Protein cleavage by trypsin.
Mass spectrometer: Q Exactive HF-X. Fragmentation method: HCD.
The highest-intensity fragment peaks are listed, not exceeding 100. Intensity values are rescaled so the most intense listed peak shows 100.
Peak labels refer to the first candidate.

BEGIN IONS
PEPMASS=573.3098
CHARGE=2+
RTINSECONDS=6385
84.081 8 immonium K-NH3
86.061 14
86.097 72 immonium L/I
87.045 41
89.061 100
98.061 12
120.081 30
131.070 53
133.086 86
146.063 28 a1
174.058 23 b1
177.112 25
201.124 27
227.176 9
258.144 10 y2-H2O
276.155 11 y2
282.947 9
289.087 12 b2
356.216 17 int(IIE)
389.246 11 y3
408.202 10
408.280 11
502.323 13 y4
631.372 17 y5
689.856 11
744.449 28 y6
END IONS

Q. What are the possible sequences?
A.
  (+42.01)-MDIIELIEK	near certain, 99%